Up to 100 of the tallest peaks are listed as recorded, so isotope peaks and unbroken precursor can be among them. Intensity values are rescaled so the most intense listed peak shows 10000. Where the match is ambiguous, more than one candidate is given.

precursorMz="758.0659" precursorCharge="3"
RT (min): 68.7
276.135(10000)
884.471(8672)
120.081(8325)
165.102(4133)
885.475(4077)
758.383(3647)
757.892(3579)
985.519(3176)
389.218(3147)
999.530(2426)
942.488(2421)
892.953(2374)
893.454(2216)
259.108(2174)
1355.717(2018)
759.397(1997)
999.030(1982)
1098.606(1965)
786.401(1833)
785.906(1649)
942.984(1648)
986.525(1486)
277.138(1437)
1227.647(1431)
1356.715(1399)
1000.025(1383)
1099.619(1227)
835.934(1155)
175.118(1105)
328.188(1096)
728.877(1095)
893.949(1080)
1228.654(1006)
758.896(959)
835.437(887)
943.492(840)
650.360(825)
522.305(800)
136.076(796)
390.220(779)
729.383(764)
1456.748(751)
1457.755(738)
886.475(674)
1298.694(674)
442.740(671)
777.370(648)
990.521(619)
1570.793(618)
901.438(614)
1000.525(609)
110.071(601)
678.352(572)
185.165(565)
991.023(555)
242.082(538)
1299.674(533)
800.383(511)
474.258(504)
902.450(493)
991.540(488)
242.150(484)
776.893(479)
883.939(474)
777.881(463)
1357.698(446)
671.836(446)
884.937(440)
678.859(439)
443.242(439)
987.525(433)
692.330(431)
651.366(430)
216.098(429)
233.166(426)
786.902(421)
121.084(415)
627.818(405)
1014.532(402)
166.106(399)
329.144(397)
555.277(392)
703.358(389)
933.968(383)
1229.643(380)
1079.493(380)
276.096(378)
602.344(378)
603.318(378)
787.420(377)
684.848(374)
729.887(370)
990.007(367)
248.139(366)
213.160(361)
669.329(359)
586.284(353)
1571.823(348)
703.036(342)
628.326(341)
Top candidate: FQLVDVNTGAELTPHQTFVR
Confidence in the match: secure, 99%
Chemical formula: C102H158N28O31
Precursor mass error: +4.9 ppm
Intensity explained: 78%
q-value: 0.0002
From protein: Dolichyl-diphosphooligosaccharide--protein glycosyltransferase subunit 2 (Rpn2, Q9DBG6)
Location: 418-437
Taxon: Mus musculus
Termini: one end was not made by the enzyme
Peak identities:
110.071 → immonium H
120.081 → immonium F
121.084 → immonium F isotope
175.118 → y1
185.165 → internal LV-CO
213.160 → internal LV
216.098 → internal NT
242.150 → internal QL
248.139 → a2
259.108 → b2-NH3
276.135 → b2
277.138 → b2 isotope
328.188 → internal LVD
329.144 → internal DVN
389.218 → b3
390.220 → b3 isotope
442.740 → y7^2+
443.242 → y7^2+ isotope
522.305 → y4
586.284 → b5-NH3
603.318 → b5
650.360 → y5
651.366 → y5 isotope
678.352 → y12^2+
678.859 → y12^2+ isotope
728.877 → y13^2+
729.383 → y13^2+ isotope
729.887 → y13^2+ 2nd isotope
776.893 → y14-H2O^2+
785.906 → y14^2+
786.401 → y14^2+ isotope
786.902 → y14^2+ 2nd isotope
787.420 → y6
835.437 → y15^2+
835.934 → y15^2+ isotope
883.939 → y16-H2O^2+
884.471 → y7
885.475 → y7 isotope
886.475 → y7 2nd isotope
892.953 → y16^2+
893.454 → y16^2+ isotope
893.949 → y16^2+ 2nd isotope
933.968 → y17-NH3^2+
942.488 → y17^2+
942.984 → y17^2+ isotope
943.492 → y17^2+ 2nd isotope
985.519 → y8
986.525 → y8 isotope
987.525 → y8 2nd isotope
990.007 → y18-H2O^2+
990.521 → y18-NH3^2+
991.023 → y18-NH3^2+ isotope
999.030 → y18^2+
999.530 → y18^2+ isotope
1000.025 → y18^2+ 2nd isotope
1000.525 → y18^2+ 3rd isotope
1098.606 → y9
1099.619 → y9 isotope
1227.647 → y10
1228.654 → y10 isotope
1298.694 → y11
1355.717 → y12
1356.715 → y12 isotope
1456.748 → y13
1457.755 → y13 isotope
1570.793 → y14

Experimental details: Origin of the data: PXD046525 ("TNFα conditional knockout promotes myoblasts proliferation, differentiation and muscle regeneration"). This one is from Mus musculus. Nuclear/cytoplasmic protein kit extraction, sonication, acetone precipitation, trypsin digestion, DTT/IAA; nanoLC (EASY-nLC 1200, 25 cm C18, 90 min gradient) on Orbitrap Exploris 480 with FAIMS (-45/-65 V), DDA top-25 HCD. Recorded for this sample: material: primary myoblasts; genotype: floxed control (Tnf flox); time: 2 days differentiation; extract: cytoplasmic protein fraction. Digestion was done with trypsin. Instrument = Orbitrap Exploris 480; fragmentation = HCD.